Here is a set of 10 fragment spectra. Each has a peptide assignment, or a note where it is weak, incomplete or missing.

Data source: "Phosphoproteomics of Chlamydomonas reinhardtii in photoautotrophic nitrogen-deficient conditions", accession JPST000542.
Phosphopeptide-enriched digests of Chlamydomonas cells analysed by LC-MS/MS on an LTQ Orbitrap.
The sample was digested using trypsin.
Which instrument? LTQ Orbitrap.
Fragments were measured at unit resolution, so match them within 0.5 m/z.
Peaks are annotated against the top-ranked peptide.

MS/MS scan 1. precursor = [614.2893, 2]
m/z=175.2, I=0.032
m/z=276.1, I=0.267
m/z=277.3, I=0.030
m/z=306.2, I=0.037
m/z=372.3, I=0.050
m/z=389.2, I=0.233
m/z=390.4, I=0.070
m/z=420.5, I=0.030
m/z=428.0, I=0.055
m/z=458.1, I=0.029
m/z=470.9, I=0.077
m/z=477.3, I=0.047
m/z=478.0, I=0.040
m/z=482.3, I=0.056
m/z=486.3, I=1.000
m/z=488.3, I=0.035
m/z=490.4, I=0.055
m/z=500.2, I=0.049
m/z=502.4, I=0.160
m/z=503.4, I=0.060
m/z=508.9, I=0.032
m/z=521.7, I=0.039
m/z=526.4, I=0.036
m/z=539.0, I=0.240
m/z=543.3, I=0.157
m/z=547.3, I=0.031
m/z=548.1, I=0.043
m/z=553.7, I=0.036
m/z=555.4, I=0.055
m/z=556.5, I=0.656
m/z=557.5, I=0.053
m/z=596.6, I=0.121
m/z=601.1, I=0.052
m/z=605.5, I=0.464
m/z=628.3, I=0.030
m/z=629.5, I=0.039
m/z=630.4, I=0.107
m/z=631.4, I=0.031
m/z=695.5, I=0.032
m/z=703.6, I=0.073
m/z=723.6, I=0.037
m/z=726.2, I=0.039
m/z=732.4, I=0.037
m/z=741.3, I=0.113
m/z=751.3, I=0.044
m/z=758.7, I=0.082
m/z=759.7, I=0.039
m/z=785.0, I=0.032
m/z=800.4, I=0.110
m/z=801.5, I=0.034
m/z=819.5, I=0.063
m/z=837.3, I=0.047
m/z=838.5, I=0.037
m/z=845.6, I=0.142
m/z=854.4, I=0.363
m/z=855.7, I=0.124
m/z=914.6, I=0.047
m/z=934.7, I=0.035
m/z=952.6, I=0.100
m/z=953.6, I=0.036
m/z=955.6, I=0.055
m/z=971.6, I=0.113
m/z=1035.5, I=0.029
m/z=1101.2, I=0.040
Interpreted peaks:
486.3,y9-H3PO4++
605.5,precursor-H2O++
854.4,b9-H3PO4
276.1,y2
389.2,y3
502.4,y4
845.6,y7
971.6,y9-H3PO4
741.3,b8-H3PO4
630.4,y5
952.6,b9
758.7,y6
390.4,y3 M+1
503.4,y4 M+1
955.6,b10-H3PO4
500.2,b6-H3PO4
914.6,y8-H3PO4
759.7,y6 M+1
726.2,b7
953.6,b9 M+1
175.2,y1
631.4,y5 M+1
628.3,b7-H3PO4
1035.5,b10-H2O
Peptide candidates:
1. SAGS(ph)SQQLLTR (fairly confident)
2. SAGSS(ph)QQLLTR (doubtful)
Cleavages seen: 7 of 10

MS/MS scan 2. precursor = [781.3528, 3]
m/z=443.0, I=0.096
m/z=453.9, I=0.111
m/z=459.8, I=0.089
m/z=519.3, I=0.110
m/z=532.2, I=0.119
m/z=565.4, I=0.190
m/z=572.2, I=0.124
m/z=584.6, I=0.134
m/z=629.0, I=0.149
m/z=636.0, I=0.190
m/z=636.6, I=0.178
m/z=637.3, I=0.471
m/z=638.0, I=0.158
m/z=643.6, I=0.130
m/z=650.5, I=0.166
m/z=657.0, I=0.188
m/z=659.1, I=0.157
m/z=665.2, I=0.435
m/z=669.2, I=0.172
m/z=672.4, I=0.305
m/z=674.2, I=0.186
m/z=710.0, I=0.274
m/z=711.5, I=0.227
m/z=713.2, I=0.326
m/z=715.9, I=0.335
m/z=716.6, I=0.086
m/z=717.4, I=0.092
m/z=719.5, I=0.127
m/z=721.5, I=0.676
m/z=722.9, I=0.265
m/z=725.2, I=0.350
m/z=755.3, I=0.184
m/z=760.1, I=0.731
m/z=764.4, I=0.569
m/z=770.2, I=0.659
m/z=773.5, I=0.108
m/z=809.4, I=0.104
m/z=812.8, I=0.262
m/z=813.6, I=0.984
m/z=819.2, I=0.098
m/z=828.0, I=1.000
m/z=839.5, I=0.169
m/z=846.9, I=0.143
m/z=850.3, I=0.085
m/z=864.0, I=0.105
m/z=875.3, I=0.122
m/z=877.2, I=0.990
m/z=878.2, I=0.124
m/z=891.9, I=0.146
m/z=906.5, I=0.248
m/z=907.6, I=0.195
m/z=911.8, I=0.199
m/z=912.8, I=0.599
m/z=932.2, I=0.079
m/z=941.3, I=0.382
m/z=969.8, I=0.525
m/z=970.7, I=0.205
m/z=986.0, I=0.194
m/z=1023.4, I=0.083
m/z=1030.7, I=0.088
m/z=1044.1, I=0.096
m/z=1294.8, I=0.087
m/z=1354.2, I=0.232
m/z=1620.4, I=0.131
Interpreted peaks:
828.0,y17-H3PO4++
877.2,y17++
912.8,y18++
764.4,y14++
969.8,y20++
637.3,y12++
941.3,y19++
710.0,b15-H2O++
812.8,y15++
906.5,y9
839.5,y16-H2O++
572.2,b7-H2O
453.9,y9++
519.3,b6
809.4,y8
932.2,y19-H2O++
Peptide candidates:
1. GLSM(ox)GGAGAPSS(ph)PNRPSHAGANPR (leaning)
2. GLSM(ox)GGAGAPS(ph)SPNRPSHAGANPR (doubtful)

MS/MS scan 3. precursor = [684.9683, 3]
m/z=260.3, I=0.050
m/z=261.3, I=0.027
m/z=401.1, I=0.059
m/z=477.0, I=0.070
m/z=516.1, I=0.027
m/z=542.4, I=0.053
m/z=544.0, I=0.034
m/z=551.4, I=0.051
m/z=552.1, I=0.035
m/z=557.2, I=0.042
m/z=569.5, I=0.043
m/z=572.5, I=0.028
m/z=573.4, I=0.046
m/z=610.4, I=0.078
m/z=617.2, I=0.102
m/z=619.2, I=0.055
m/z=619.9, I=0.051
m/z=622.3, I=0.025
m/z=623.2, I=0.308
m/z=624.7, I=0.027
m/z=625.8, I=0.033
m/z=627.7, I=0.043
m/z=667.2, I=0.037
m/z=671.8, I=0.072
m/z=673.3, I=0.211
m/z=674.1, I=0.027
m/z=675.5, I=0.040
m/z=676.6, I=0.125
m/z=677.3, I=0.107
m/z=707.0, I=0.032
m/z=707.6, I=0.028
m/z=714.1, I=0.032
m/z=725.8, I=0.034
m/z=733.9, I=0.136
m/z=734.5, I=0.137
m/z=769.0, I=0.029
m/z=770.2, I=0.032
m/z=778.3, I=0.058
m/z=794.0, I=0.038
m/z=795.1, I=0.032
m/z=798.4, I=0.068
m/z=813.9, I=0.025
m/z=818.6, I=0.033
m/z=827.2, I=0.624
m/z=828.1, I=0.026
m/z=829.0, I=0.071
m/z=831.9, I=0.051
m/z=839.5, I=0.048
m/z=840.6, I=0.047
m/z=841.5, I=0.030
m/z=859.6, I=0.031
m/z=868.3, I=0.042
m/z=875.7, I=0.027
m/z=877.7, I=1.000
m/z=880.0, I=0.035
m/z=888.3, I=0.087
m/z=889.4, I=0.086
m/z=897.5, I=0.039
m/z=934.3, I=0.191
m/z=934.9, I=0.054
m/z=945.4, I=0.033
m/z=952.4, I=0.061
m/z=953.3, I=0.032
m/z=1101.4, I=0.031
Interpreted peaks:
877.7,y14++
827.2,y13++
623.2,y15+++
673.3,a6
934.3,y15++ or y8-H2O
733.9,y12++ or b12++
676.6,y11++
617.2,y15-H2O+++
888.3,b15-H2O++
952.4,y8
401.1,b4
260.3,y2
897.5,b15++
945.4,b8
953.3,y8 M+1
1101.4,b9
Peptide candidates:
1. DALTWNDERPST(ph)PDDIK (leaning)
2. DALTWNDERPS(ph)TPDDIK (doubtful)

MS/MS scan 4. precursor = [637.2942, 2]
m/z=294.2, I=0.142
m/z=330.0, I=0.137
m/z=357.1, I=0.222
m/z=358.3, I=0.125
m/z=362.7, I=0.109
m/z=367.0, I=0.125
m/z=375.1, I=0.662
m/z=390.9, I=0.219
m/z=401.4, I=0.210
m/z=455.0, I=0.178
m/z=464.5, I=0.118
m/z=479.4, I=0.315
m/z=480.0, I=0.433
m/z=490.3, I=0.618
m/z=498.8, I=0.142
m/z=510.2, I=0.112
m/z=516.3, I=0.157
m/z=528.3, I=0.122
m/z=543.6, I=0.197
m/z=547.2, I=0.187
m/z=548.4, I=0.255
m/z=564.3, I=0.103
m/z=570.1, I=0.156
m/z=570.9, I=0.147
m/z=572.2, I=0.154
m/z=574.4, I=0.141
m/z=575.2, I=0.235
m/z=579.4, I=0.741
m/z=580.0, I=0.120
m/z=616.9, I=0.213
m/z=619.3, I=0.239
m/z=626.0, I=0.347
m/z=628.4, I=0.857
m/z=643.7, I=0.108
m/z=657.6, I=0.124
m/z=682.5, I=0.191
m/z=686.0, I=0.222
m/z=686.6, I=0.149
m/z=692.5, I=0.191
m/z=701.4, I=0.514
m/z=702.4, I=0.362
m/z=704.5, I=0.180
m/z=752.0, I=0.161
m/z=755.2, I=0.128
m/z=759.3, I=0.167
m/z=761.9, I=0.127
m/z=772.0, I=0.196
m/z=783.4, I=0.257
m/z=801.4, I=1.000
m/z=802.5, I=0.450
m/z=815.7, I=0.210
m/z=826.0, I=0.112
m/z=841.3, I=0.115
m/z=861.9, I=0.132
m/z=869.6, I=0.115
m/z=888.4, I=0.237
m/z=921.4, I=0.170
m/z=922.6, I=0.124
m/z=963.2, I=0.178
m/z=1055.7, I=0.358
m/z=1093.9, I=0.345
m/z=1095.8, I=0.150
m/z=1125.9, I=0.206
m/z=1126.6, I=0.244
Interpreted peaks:
801.4,y7
628.4,precursor-H2O++
375.1,y3 or b4-H3PO4
490.3,y4
802.5,y7 M+1
1055.7,y9
479.4,y9-H3PO4++
783.4,y7-H2O
888.4,y8
401.4,y7++
704.5,y6
455.0,b4-H2O
570.1,b5
528.3,y9++
Peptide candidates:
1. AFS(ph)SPTIDLSR (leaning)
2. AFSS(ph)PTIDLSR (doubtful)

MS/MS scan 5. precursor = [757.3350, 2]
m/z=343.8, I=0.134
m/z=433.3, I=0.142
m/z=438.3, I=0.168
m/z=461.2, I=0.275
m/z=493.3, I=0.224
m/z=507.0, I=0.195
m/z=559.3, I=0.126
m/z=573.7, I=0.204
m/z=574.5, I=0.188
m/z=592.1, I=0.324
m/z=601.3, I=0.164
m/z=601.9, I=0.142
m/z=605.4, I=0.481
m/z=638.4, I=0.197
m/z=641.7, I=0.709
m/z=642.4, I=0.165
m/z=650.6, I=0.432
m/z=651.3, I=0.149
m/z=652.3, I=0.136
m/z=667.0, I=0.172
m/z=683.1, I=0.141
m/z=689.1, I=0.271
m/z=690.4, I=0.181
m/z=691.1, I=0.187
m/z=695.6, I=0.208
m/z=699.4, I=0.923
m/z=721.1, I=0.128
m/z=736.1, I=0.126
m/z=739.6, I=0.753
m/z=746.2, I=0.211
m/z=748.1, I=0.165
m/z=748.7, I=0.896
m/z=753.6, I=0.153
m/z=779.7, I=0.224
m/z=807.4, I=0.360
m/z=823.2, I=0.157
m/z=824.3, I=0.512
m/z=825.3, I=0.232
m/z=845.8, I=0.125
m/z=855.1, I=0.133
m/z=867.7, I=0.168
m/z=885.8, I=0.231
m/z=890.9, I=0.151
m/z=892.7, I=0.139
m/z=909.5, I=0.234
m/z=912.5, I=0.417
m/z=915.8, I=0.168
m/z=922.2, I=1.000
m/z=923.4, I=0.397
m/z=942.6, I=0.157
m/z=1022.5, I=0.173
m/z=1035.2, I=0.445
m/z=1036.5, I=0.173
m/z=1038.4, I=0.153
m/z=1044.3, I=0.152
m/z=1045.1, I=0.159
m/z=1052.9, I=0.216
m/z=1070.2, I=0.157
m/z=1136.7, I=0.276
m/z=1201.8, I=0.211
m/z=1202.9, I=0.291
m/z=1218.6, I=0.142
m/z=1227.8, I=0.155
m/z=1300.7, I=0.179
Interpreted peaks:
922.2,y8
748.7,precursor-H2O++
824.3,y8-H3PO4
605.4,y5
1035.2,y9
650.6,y11++
923.4,y8 M+1
807.4,y7
592.1,b5
1136.7,y10
461.2,b4-H2O
909.5,b8
825.3,y8-H3PO4 M+1
638.4,y6-H3PO4
438.3,y4
1038.4,y10-H3PO4
Peptide candidates:
1. LTYTLDAMS(ph)GSFK (tentative)
2. LTYTLDAMSGS(ph)FK (tentative)

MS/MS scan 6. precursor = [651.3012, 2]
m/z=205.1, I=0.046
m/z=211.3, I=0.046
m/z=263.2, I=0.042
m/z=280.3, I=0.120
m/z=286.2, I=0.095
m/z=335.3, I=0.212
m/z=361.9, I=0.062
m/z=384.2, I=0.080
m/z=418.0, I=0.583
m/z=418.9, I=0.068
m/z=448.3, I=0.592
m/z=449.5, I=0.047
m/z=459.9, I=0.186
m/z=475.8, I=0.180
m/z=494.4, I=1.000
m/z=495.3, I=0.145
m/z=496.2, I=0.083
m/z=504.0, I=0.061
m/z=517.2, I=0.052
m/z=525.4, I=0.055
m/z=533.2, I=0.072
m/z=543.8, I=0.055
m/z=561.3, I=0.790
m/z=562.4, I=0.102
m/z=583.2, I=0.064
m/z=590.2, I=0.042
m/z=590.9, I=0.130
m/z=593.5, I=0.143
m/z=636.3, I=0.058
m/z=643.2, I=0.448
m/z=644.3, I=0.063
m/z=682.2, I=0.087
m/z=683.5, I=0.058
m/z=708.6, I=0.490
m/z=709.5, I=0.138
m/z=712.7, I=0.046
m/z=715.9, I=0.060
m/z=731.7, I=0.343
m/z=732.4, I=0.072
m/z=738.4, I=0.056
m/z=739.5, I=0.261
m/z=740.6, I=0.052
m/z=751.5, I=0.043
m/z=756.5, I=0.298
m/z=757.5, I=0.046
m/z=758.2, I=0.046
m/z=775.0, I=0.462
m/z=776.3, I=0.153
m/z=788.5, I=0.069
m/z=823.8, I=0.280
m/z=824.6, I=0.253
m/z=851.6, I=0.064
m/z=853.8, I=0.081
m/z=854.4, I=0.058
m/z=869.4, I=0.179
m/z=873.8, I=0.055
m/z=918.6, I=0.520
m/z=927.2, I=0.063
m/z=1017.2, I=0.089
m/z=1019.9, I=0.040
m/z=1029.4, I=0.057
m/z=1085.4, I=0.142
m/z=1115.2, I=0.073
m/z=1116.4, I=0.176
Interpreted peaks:
494.4,y8-H3PO4++
561.3,y4
448.3,y3
918.6,y7
708.6,y5
643.2,precursor-NH3++
756.5,b7-H3PO4
335.3,y2
459.9,y7++
869.4,b8-H3PO4
709.5,y5 M+1
562.4,y4 M+1
286.2,b3-H3PO4
384.2,b3
854.4,b7
449.5,y3 M+1
757.5,b7-H3PO4 M+1
Peptide candidates:
1. SES(ph)PLFIIC(cam)R (fairly confident)
2. S(ph)ESPLFIIC(cam)R (doubtful)
Cleavages seen: 5 of 9

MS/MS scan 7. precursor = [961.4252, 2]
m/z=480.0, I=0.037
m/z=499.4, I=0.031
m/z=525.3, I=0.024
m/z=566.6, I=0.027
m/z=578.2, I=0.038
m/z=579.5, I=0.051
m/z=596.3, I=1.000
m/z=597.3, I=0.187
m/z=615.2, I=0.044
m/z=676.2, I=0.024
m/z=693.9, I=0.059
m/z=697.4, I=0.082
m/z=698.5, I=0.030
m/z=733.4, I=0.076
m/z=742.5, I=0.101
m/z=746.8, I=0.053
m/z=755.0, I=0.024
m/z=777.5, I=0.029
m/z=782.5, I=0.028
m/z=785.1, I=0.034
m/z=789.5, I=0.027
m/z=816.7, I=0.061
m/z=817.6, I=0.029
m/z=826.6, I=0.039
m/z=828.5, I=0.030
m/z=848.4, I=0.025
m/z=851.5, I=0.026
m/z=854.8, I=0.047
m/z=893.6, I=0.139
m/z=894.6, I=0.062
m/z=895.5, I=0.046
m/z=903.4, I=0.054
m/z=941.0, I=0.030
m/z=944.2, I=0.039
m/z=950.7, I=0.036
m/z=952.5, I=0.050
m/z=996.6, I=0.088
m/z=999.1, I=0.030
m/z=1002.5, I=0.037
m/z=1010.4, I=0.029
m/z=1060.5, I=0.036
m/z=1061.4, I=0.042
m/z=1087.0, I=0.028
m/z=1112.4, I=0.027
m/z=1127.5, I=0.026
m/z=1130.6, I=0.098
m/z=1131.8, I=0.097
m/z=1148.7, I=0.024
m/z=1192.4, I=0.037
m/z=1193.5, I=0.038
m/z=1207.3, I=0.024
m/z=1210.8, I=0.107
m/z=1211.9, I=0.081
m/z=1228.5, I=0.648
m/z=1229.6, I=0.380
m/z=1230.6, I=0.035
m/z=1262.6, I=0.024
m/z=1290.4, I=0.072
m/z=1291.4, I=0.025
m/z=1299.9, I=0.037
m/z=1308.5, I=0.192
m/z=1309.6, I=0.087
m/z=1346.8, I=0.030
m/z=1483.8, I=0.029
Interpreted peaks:
596.3,y6 or b7-H3PO4
1228.5,y12
1229.6,y12 M+1
1308.5,b13-H2O
893.6,y9
1210.8,y12-H2O
742.5,y15++
1130.6,y12-H3PO4
1309.6,b13-H2O M+1
697.4,y7
1211.9,y12-H2O M+1
894.6,y9 M+1
1060.5,y10
499.4,y5
698.5,y7 M+1
1483.8,y15
1127.5,b12-H3PO4
525.3,b6-H3PO4
676.2,b7-H2O
1207.3,b12-H2O
Peptide candidates:
1. GDVS(ph)PSAPAS(ph)PVTPPGAVR (confident)
Cleavages seen: 6 of 18

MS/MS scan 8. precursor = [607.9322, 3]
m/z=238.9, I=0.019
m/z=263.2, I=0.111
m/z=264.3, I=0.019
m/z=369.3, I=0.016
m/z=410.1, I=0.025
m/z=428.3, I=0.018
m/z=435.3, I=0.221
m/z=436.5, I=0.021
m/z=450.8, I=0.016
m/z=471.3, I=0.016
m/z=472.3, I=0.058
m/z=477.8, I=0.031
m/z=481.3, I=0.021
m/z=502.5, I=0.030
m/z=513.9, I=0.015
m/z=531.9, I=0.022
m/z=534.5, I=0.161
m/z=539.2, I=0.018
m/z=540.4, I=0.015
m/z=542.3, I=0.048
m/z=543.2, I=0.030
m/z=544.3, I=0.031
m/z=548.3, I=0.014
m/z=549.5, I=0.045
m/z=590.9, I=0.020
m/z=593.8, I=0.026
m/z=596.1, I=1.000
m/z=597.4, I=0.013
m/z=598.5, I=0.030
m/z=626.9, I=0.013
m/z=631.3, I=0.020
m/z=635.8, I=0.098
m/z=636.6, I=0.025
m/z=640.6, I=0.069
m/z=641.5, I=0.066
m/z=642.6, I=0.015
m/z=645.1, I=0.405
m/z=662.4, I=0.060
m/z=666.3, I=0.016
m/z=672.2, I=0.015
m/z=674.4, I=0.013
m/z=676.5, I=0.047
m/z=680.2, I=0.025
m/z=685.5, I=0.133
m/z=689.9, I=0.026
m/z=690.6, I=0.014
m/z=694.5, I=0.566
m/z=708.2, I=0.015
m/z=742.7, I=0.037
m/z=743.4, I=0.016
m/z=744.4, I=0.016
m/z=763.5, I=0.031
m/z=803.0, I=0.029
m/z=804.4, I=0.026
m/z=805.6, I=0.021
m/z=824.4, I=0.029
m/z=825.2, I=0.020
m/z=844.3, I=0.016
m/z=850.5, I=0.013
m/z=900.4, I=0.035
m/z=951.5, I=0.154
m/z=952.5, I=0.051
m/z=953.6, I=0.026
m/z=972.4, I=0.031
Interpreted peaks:
596.1,b11-H3PO4++
694.5,b12++
645.1,b11++
435.3,y3
534.5,y4
685.5,b12-H2O++
635.8,b11-H2O++
662.4,y5
676.5,b6
763.5,y6
972.4,b8
531.9,b10-H3PO4++
436.5,y3 M+1
Peptide candidates:
1. RM(ox)SEVGS(ph)ESTQVPYR (tentative)
2. RM(ox)S(ph)EVGSESTQVPYR (doubtful)

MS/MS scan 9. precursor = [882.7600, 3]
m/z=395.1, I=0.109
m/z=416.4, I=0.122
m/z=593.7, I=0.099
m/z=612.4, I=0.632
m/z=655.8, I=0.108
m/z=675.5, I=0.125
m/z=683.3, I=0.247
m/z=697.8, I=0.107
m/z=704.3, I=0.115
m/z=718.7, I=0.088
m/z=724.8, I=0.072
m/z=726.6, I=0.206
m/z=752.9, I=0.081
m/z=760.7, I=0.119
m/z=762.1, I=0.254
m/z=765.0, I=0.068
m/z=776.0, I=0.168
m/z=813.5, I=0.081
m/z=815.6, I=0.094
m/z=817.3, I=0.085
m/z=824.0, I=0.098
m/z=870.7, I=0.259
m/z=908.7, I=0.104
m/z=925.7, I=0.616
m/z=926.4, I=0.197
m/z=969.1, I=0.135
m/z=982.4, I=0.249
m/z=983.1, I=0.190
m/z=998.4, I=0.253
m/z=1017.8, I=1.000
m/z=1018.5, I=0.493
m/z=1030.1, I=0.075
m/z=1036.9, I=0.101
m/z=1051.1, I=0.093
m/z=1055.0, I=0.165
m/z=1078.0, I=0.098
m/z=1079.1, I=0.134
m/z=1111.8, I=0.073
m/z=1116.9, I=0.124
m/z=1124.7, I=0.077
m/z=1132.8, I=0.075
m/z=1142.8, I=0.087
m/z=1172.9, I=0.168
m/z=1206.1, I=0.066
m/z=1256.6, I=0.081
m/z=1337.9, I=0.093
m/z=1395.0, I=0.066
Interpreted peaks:
1017.8,b19++ or b20-H3PO4++
612.4,y5
925.7,b17++
998.4,y9
982.4,b18++
683.3,y6
726.6,b14-H3PO4++
1172.9,b22++
969.1,b19-H3PO4++
416.4,y3
704.3,b12++
395.1,b4-H2O
655.8,b12-H3PO4++
718.7,y14++
752.9,y15-H3PO4++
Peptide candidates:
1. (pyro)-QTSLPS(ph)PNRS(ph)PVAAVSDLAPVIQR (doubtful)
2. (pyro)-QTS(ph)LPSPNRS(ph)PVAAVSDLAPVIQR (doubtful)
3. (pyro)-QTS(ph)LPS(ph)PNRSPVAAVSDLAPVIQR (doubtful)
4. (pyro)-QT(ph)SLPS(ph)PNRSPVAAVSDLAPVIQR (doubtful)

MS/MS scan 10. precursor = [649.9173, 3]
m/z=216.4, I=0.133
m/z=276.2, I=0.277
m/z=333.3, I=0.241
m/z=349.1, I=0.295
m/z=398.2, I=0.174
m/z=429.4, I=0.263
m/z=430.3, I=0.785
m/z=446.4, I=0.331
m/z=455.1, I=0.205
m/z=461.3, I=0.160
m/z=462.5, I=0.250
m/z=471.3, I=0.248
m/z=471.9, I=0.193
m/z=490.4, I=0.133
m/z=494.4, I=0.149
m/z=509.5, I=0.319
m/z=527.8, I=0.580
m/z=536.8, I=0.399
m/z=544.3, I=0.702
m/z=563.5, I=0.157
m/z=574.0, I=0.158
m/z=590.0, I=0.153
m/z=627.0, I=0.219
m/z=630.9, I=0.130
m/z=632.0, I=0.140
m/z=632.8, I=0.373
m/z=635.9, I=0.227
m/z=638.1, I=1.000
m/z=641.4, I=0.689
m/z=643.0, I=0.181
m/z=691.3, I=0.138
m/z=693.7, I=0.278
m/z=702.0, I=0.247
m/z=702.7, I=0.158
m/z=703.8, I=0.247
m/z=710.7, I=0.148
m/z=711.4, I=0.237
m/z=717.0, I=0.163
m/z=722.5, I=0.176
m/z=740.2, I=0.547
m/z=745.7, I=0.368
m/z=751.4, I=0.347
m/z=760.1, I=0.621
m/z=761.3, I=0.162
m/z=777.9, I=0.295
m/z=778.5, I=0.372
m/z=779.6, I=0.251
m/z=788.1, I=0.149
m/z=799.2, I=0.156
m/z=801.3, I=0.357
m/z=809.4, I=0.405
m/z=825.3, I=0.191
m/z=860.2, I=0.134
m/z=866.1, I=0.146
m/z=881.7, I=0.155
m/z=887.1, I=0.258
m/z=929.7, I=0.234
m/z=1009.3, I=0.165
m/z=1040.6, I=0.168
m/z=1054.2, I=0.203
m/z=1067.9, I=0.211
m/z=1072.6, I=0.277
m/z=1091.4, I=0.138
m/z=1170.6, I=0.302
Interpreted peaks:
430.3,y4
544.3,y5
760.1,b13++
536.8,b10-H3PO4++
778.5,y7
1170.6,b10
276.2,y2
471.3,b9-H3PO4++
333.3,y3
455.1,y8++
788.1,b15-H3PO4++
691.3,y6
Peptide candidates:
1. SLQHM(ox)DS(ph)GSMSM(ox)NPGTR (tentative)
2. SLQHM(ox)DSGS(ph)MSM(ox)NPGTR (doubtful)
3. S(ph)LQHM(ox)DSGSMSM(ox)NPGTR (doubtful)